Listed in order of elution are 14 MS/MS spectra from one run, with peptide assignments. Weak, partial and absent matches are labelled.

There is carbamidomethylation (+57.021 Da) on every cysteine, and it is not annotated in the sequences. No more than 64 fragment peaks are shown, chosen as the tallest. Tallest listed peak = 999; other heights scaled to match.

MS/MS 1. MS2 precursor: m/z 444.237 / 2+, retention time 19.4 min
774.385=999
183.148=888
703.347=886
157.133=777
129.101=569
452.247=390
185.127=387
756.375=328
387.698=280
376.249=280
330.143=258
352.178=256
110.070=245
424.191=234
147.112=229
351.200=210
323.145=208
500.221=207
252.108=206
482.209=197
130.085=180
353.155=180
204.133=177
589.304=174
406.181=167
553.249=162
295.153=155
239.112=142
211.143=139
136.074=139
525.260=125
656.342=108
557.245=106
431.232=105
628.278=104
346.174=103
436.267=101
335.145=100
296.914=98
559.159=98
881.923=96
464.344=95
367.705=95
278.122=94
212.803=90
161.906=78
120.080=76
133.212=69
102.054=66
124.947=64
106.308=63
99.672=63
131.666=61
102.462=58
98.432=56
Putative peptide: IAGGHTFGK
Confidence in the match: very strong
Runners-up: -
Bonds covered: 7 of 8
Species: Flavobacterium johnsoniae
Peptide ends: one end was not made by the enzyme
Interpreted peaks: 147.112: y1 +K, 204.133: y2 +G, 351.200: y3 +F, 452.247: y4 +T, 589.304: y5 +H, 295.153: y5 2+, 703.347: y7 +GG, 352.178: y7 2+, 774.385: y8 +A, 387.698: y8 2+, 185.127: b2 +IA, 129.101: y1-H2O, 130.085: y1-NH3, 756.375: y8-H2O, 157.133: a2, 239.112: int HT, 252.108: int GGH, 323.145: int AGGH, 353.155: int GGHT, 110.070: H immonium, 120.080: F immonium

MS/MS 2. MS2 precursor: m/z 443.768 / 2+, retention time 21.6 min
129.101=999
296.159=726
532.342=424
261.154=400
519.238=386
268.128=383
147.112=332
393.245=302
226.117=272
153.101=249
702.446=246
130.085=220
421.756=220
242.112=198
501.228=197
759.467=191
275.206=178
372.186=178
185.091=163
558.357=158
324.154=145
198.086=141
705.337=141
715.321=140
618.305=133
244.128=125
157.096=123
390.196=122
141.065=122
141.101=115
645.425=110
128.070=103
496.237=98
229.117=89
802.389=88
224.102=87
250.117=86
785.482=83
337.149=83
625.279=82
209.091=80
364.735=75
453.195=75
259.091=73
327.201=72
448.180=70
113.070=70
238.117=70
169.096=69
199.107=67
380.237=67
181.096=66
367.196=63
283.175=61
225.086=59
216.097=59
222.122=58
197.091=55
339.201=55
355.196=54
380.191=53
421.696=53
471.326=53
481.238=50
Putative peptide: (+26.02)-TGGLSGIKK
Confidence in the match: moderate
Runners-up: -
Interpreted peaks: 147.112: y1 +K, 275.206: y2 +K, 532.342: y5 +SGI, 645.425: y6 +L, 702.446: y7 +G, 759.467: y8 +G, 380.237: y8 2+, 128.070: b1 +(+26.02)-T, 185.091: b2 +G, 242.112: b3 +G, 355.196: b4 +L, 129.101: y1-H2O, 130.085: y1-NH3, 224.102: b3-H2O, 481.238: b6-H2O, 157.096: a2, 327.201: a4

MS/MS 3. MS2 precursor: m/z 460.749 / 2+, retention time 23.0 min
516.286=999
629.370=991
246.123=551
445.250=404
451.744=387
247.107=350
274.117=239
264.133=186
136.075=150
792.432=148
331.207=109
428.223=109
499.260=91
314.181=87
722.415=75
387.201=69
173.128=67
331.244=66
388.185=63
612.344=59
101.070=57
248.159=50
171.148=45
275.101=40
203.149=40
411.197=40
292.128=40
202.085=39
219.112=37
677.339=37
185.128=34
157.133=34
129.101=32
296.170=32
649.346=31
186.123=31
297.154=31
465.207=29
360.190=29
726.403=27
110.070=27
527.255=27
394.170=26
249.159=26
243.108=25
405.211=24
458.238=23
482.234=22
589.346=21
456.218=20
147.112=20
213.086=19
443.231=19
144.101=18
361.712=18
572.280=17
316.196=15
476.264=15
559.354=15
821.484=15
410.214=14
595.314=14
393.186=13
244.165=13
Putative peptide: QYLANQR(+28.03)
Confidence in the match: strong
Runners-up: -
Bonds covered: 6 of 6
Species: Flavobacterium johnsoniae
Interpreted peaks: 203.149: y1 +R(+28.03), 331.207: y2 +Q, 445.250: y3 +N, 516.286: y4 +A, 629.370: y5 +L, 792.432: y6 +Y, 292.128: b2 +QY, 405.211: b3 +L, 186.123: y1-NH3, 314.181: y2-NH3, 428.223: y3-NH3, 499.260: y4-NH3, 612.344: y5-NH3, 274.117: b2-H2O, 275.101: b2-NH3, 387.201: b3-H2O, 388.185: b3-NH3, 458.238: b4-H2O, 572.280: b5-H2O, 101.070: a1, 264.133: a2, 451.744: p-H2O 2+, 157.133: int LA-CO, 185.128: int LA, 243.108: int NQ, 136.075: Y immonium

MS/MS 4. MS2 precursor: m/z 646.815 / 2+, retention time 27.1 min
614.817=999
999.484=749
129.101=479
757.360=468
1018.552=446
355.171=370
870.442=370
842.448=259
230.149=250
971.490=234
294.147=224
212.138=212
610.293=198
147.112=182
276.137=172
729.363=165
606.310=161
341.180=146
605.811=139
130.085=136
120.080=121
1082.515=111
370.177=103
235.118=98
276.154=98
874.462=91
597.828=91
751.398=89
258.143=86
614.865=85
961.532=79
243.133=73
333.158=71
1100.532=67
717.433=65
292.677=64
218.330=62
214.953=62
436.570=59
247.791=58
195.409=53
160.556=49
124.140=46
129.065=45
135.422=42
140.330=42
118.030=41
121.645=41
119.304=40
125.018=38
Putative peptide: (+26.02)-RGDGPTFLEM(+15.99)K
Confidence in the match: moderate
Runners-up: -
Interpreted peaks: 147.112: y1 +K, 294.147: y2 +M(+15.99), 355.171: b3 +(+26.02)-RGD, 610.293: b6 +GPT, 757.360: b7 +F, 870.442: b8 +L, 999.484: b9 +E, 129.101: y1-H2O, 130.085: y1-NH3, 230.149: y2-CH4SO, 276.137: y2-H2O, 874.462: y8-CH4SO, 370.177: b7-H2O 2+, 1082.515: b10-CH4SO, 729.363: a7, 842.448: a8, 971.490: a9, 614.817: p-CH4SO 2+, 120.080: F immonium

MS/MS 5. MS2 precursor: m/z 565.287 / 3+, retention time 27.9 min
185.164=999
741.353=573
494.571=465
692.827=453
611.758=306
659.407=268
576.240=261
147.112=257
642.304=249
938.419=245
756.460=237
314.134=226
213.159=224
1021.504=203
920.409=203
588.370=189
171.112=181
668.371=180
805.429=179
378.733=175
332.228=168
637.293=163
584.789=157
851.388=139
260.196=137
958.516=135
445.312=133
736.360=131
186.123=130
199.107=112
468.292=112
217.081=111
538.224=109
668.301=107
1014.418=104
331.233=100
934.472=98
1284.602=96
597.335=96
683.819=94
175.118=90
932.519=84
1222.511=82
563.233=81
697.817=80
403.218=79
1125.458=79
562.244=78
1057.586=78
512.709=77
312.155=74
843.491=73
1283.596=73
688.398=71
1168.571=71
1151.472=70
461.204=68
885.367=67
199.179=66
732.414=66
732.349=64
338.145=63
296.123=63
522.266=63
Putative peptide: LVPTDFSEHAEHALK
Confidence in the match: very strong
Runners-up: -
Bonds covered: 13 of 14
Species: Flavobacterium johnsoniae
Peptide ends: one end was not made by the enzyme
Interpreted peaks: 147.112: y1 +K, 260.196: y2 +L, 331.233: y3 +A, 468.292: y4 +H, 597.335: y5 +E, 668.371: y6 +A, 805.429: y7 +H, 403.218: y7 2+, 934.472: y8 +E, 1021.504: y9 +S, 1168.571: y10 +F, 584.789: y10 2+, 1283.596: y11 +D, 642.304: y11 2+, 692.827: y12 2+ +T, 741.353: y13 2+ +P, 494.571: y13 3+, 213.159: b2 +LV, 683.819: y12-H2O 2+, 732.349: y13-H2O 2+, 185.164: a2, 171.112: int PT-CO, 199.107: int PT, 217.081: int TD, 296.123: int PTD-H2O, 314.134: int PTD, 338.145: int EHA, 461.204: int PTDF, 1284.602: y11 M+1

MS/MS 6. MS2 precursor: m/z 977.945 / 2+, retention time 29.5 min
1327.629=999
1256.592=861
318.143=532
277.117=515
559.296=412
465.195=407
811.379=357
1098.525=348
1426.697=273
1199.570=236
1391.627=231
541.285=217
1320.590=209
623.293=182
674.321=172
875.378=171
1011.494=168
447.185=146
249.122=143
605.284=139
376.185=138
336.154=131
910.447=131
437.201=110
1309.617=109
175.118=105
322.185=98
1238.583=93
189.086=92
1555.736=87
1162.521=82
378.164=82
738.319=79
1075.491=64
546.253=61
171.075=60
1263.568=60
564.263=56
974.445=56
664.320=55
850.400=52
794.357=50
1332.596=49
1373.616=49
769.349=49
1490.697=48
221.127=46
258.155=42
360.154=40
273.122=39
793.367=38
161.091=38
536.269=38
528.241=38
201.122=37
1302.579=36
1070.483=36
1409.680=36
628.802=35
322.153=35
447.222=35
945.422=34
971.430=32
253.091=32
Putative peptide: STFEVAGTSTVHDW(+15.99)VM(+15.99)R
Confidence in the match: moderate
Runners-up: -
Interpreted peaks: 175.118: y1 +R, 322.153: y2 +M(+15.99), 623.293: y4 +W(+15.99)V, 738.319: y5 +D, 875.378: y6 +H, 974.445: y7 +V, 1075.491: y8 +T, 1162.521: y9 +S, 1263.568: y10 +T, 1320.590: y11 +G, 1391.627: y12 +A, 1490.697: y13 +V, 189.086: b2 +ST, 336.154: b3 +F, 465.195: b4 +E, 564.263: b5 +V, 793.367: b8 +AGT, 1332.596: b13, 258.155: y2-CH4SO, 559.296: y4-CH4SO, 605.284: y4-H2O, 674.321: y5-CH4SO, 811.379: y6-CH4SO, 910.447: y7-CH4SO, 1011.494: y8-CH4SO, 1098.525: y9-CH4SO, 1256.592: y11-CH4SO, 1302.579: y11-H2O, 1327.629: y12-CH4SO, 1373.616: y12-H2O, 1426.697: y13-CH4SO, 1555.736: y14-CH4SO, 171.075: b2-H2O, 318.143: b3-H2O, 447.185: b4-H2O, 546.253: b5-H2O, 1199.570: b12-H2O, 161.091: a2, 437.201: a4, 536.269: a5, 360.154: int TFE-H2O, 376.185: int FEV, 378.164: int TFE, 447.222: int FEVA

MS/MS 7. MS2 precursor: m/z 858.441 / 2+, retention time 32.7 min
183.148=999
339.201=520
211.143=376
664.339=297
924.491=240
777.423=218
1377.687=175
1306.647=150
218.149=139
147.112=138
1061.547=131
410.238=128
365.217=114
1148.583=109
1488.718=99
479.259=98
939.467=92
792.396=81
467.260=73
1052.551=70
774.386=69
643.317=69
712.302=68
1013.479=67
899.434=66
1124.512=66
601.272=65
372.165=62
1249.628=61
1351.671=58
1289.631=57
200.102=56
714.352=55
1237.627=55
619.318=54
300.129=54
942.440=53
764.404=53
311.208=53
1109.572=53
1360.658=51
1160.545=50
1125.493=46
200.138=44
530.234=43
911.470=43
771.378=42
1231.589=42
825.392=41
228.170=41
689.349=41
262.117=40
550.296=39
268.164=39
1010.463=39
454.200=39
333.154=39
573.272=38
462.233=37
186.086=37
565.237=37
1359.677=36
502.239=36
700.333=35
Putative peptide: (+26.02)-ALQAGTSHFLGQNFAK
Confidence in the match: strong
Runners-up: -
Bonds covered: 14 of 15
Species: Flavobacterium johnsoniae
Interpreted peaks: 147.112: y1 +K, 218.149: y2 +A, 365.217: y3 +F, 479.259: y4 +N, 664.339: y6 +GQ, 777.423: y7 +L, 924.491: y8 +F, 1061.547: y9 +H, 1148.583: y10 +S, 1249.628: y11 +T, 1306.647: y12 +G, 1377.687: y13 +A, 689.349: y13 2+, 211.143: b2 +(+26.02)-AL, 339.201: b3 +Q, 410.238: b4 +A, 467.260: b5 +G, 792.396: b8 +TSH, 939.467: b9 +F, 1052.551: b10 +L, 1109.572: b11 +G, 1237.627: b12 +Q, 619.318: b12 2+, 1351.671: b13 +N, 200.138: y2-H2O, 462.233: y4-NH3, 1289.631: y12-NH3, 1359.677: y13-H2O, 1360.658: y13-NH3, 1488.718: y14-NH3, 550.296: b6-H2O, 774.386: b8-H2O, 183.148: a2, 311.208: a3, 764.404: a8, 911.470: a9, 186.086: int GQ, 200.102: int QA, 262.117: int NF, 300.129: int GQN, 333.154: int NFA, 372.165: int SHF

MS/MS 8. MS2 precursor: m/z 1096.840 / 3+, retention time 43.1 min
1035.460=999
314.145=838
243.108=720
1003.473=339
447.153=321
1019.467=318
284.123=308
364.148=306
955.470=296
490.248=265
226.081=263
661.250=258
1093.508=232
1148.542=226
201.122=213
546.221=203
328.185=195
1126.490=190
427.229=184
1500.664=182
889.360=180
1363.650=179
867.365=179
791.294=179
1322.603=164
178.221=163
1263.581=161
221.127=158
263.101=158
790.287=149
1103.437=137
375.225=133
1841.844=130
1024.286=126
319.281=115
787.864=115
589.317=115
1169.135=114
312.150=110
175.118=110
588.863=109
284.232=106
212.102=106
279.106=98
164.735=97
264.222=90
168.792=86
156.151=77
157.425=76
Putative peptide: NQAIVWHDETQGATFDIVDIPADM(+31.99)VDEVK
Confidence in the match: weak
Runners-up: -
Interpreted peaks: 375.225: y3 +EVK, 490.248: y4 +D, 589.317: y5 +V, 867.365: y7 +DM(+31.99), 1035.460: y9 +PA, 1148.542: y10 +I, 1263.581: y11 +D, 955.470: y17 2+, 243.108: b2 +NQ, 314.145: b3 +A, 427.229: b4 +I, 1093.508: b9, 1322.603: b11 +TQ, 226.081: b2-NH3, 263.101: int FD, 284.123: int PAD, 328.185: int DIV, 364.148: int TFD, 447.153: int PADM(+31.99), 546.221: int PADM(+31.99)V, 661.250: int PADM(+31.99)VD

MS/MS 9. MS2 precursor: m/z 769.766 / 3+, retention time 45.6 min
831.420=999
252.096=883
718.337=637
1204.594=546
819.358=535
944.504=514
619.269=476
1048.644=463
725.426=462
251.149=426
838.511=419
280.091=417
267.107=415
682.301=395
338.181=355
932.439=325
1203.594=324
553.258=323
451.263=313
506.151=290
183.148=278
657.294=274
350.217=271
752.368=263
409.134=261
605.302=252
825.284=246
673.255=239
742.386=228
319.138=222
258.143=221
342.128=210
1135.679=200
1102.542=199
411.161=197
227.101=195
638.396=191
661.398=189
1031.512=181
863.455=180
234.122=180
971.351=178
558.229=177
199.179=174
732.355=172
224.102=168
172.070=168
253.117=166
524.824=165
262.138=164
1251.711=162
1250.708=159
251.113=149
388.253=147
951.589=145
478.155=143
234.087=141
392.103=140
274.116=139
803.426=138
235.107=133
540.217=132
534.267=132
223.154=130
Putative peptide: (+26.02)-DKGYEVLLLDSPIISHLIQK
Confidence in the match: moderate
Runners-up: -
Interpreted peaks: 388.253: y3 +IQK, 638.396: y5 +HL, 725.426: y6 +S, 838.511: y7 +I, 951.589: y8 +I, 1048.644: y9 +P, 524.824: y9 2+, 1135.679: y10 +S, 1250.708: y11 +D, 619.269: b5, 718.337: b6 +V, 831.420: b7 +L, 944.504: b8 +L, 258.143: y2-NH3, 253.117: b2-NH3, 803.426: a7, 338.181: int ISH, 451.263: int IISH, 661.398: int PIISHL, 1251.711: y11 M+1

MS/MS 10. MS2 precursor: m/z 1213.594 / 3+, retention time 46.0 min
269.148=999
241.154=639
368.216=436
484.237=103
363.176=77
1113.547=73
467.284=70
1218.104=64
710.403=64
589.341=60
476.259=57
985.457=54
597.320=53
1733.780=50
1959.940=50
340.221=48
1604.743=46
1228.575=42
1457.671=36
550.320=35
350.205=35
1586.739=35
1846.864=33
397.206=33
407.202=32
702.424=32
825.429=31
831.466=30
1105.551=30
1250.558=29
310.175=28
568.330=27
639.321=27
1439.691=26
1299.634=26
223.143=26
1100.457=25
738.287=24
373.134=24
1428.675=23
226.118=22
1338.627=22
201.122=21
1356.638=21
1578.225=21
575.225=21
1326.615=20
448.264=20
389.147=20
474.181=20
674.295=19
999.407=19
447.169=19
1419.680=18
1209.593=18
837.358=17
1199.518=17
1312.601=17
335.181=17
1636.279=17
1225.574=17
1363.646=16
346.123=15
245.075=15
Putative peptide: (+26.02)-ELVVTTDEQYPQHILIEFTQDKCDLLSSYK
Confidence in the match: strong
Runners-up: -
Bonds covered: 23 of 29
Species: Flavobacterium johnsoniae
Interpreted peaks: 310.175: y2 +YK, 397.206: y3 +S, 484.237: y4 +S, 597.320: y5 +L, 710.403: y6 +L, 825.429: y7 +D, 985.457: y8 +C, 1113.547: y9 +K, 1228.575: y10 +D, 1356.638: y11 +Q, 1457.671: y12 +T, 1604.743: y13 +F, 1733.780: y14 +E, 1846.864: y15 +I, 1959.940: y16 +L, 1105.551: y18 2+ +HI, 1218.104: y20 2+ +PQ, 1299.634: y21 2+ +Y, 1363.646: y22 2+ +Q, 1586.739: y26 2+, 1636.279: y27 2+ +V, 269.148: b2 +(+26.02)-EL, 368.216: b3 +V, 467.284: b4 +V, 568.330: b5 +T, 1338.627: y11-H2O, 1439.691: y12-H2O, 1209.593: y20-NH3 2+, 1419.680: y23-NH3 2+, 1578.225: y26-NH3 2+, 350.205: b3-H2O, 550.320: b5-H2O, 241.154: a2, 340.221: a3, 201.122: int VT, 226.118: int PQ, 245.075: int DE, 346.123: int TDE, 363.176: int PQH, 373.134: int DEQ, 389.147: int CDL, 447.169: int TTDE, 474.181: int TDEQ, 476.259: int PQHI, 589.341: int PQHIL, 702.424: int PQHILI

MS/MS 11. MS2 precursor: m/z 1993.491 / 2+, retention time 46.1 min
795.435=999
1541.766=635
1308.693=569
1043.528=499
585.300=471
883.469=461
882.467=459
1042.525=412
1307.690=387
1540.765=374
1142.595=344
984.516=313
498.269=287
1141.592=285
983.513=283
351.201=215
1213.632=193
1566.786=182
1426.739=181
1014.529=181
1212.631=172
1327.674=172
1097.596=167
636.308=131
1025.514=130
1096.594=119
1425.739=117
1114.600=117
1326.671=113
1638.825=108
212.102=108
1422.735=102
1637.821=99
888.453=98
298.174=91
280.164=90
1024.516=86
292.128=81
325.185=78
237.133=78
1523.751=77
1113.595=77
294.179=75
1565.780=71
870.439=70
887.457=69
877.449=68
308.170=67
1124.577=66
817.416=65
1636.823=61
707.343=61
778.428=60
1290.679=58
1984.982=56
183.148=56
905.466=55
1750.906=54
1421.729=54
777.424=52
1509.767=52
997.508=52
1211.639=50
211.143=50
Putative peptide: TTVTNFGLAHVANVDPFYNTALAGSNPNLTSPLSFGFK isolated at M+3
Confidence in the match: strong
Runners-up: -
Bonds covered: 20 of 37
Species: Flavobacterium johnsoniae
Interpreted peaks: 294.179: y2 +FK, 351.201: y3 +G, 498.269: y4 +F, 585.300: y5 +S, 795.435: y7 +PL, 882.467: y8 +S, 983.513: y9 +T, 1096.594: y10 +L, 1307.690: y12 +PN, 1421.729: y13 +N, 1565.780: y15 +GS, 1636.823: y16 +A, 905.466: b9, 1042.525: b10 +H, 1141.592: b11 +V, 1212.631: b12 +A, 1326.671: b13 +N, 1425.739: b14 +V, 1540.765: b15 +D, 1637.821: b16 +P, 777.424: y7-H2O, 887.457: b9-H2O, 1024.516: b10-H2O, 1523.751: b15-NH3, 1014.529: a10, 1113.595: a11, 183.148: int PL-CO, 211.143: int PL, 212.102: int NP, 237.133: int HV, 280.164: int SPL-H2O, 292.128: int SFG, 298.174: int SPL, 308.170: int AHV, 325.185: int PNL, 778.428: y7-H2O M+1, 883.469: y8 M+1, 888.453: b9-H2O M+1, 984.516: y9 M+1, 1025.514: b10-H2O M+1, 1043.528: b10 M+1, 1097.596: y10 M+1, 1114.600: a11 M+1, 1142.595: b11 M+1, 1213.632: b12 M+1, 1308.693: y12 M+1, 1327.674: b13 M+1, 1422.735: y13 M+1, 1426.739: b14 M+1, 1541.766: b15 M+1, 1566.786: y15 M+1, 1638.825: b16 M+1

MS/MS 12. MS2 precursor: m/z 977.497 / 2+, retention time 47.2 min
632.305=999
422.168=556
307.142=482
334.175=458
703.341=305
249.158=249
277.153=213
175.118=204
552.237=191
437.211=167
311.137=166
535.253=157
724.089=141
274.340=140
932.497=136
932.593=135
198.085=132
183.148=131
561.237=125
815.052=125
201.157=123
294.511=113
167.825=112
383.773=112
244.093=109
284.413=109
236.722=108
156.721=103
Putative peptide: IYGLN(+0.98)QTFSLLAPIDCK
Confidence in the match: moderate
Runners-up: IYGLNQ(+0.98)TFSLLAPIDCK [very weak]
Species: Flavobacterium johnsoniae
Interpreted peaks (first sequence): 307.142: y2 +CK, 422.168: y3 +D, 535.253: y4 +I, 632.305: y5 +P, 703.341: y6 +A, 277.153: b2 +IY, 334.175: b3 +G, 249.158: a2, 244.093: int N(+0.98)Q

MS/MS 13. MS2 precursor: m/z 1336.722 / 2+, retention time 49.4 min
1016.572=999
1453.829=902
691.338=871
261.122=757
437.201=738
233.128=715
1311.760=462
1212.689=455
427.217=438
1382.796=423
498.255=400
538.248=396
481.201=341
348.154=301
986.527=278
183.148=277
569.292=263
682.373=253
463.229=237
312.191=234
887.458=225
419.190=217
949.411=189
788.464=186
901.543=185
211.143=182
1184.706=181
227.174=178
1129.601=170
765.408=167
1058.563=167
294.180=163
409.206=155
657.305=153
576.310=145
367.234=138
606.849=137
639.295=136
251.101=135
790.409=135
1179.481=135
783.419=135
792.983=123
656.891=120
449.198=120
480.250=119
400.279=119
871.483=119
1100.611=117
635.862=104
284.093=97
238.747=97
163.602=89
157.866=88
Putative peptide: LLVPIHDLDPVVAAPLTDAALTPYSA
Confidence in the match: strong
Runners-up: -
Bonds covered: 10 of 25
Species: Flavobacterium johnsoniae
Peptide ends: one end was not made by the enzyme
Interpreted peaks: 437.201: y4, 538.248: y5 +T, 227.174: b2 +LL, 788.464: b7, 901.543: b8 +L, 1016.572: b9 +D, 1212.689: b11 +PV, 1311.760: b12 +V, 1382.796: b13 +A, 1453.829: b14 +A, 419.190: y4-H2O, 294.180: int PLT-H2O, 312.191: int PLT, 348.154: int PYS, 367.234: int PVVA, 427.217: int PLTD, 449.198: int TPYS, 463.229: int PIHD, 481.201: int HDLD, 498.255: int PLTDA, 569.292: int PLTDAA, 576.310: int PIHDL, 691.338: int PIHDLD

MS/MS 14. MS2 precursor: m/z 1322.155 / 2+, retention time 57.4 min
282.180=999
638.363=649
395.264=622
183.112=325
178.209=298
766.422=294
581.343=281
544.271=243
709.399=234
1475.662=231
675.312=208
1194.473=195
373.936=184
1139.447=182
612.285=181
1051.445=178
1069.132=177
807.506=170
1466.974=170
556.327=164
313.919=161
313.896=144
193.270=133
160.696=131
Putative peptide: (+26.02)-VGVIWGAGIGGLETFQEEVMYYAK
Confidence in the match: weak
Runners-up: -
Interpreted peaks: 544.271: y4, 675.312: y5 +M, 183.112: b2 +(+26.02)-VG, 282.180: b3 +V, 395.264: b4 +I, 581.343: b5 +W, 638.363: b6 +G, 709.399: b7 +A, 766.422: b8 +G

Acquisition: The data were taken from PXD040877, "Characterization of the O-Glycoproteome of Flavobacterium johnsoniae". Material from Flavobacterium johnsoniae UW101 was analysed. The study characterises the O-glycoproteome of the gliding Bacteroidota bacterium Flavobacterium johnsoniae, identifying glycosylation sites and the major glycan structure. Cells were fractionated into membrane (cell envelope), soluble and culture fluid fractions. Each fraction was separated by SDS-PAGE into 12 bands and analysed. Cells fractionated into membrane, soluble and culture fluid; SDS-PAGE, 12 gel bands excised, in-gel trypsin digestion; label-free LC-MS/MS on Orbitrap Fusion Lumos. The sample: strain: UW101; material: soluble fraction; extract: SDS-PAGE gel bands, trypsin digest. The digest was prepared with trypsin. The mass spectrometer was Orbitrap Fusion Lumos.